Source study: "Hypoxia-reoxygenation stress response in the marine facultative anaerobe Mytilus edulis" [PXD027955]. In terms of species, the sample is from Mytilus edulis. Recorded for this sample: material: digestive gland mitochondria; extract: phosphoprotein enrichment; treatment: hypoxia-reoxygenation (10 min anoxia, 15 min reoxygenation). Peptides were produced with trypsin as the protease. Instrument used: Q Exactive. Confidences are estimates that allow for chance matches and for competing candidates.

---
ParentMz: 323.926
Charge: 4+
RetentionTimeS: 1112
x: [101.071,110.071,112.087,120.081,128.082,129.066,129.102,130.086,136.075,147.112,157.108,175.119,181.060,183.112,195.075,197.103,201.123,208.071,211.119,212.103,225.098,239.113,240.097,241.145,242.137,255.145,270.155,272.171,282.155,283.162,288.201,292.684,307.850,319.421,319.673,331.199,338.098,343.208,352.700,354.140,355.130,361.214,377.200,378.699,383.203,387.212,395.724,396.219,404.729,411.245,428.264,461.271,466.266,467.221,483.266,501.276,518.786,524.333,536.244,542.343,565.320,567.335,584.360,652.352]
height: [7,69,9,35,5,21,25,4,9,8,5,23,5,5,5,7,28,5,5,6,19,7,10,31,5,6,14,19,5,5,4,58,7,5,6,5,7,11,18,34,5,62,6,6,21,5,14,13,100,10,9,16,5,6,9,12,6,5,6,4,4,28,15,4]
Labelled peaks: 175.12 y1+ +R | 272.17 y2+ +P | 584.36 y5+ +GVR | 292.68 y5++ | 361.21 y6++ +H | 241.15 y6+++ | 404.73 y7++ +S | 270.16 y7+++ | 461.27 y8++ +L | 307.85 y8+++ | 518.79 y9++ +D | 157.11 y1-H2O+ | 255.15 y2-NH3+ | 411.25 y3-NH3+ | 567.34 y5-NH3+ | 352.70 y6-NH3++ | 395.72 y7-H2O++ | 396.22 y7-NH3++ | 239.11 b2-H2O+ | 240.10 b2-NH3+ | 354.14 b3-H2O+ | 467.22 b4-H2O+ | 101.07 a1+ | 319.42 precursor-H2O++++ | 183.11 int(LS-H2O) | 197.10 int(SH-CO) | 201.12 int(LS) | 225.10 int(SH) | 110.07 imm(H) | 112.09 imm(R-NH3) | 319.67 precursor-H2O++++ 13C
Assignment: QQDLSHGVRPR [99%]
Mods: none; Molecular formula: C53H89N21O17; Monoisotopic mass: 1291.6745 Da; Bond coverage: 7 of 10; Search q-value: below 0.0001; Protein's organism: Mytilus edulis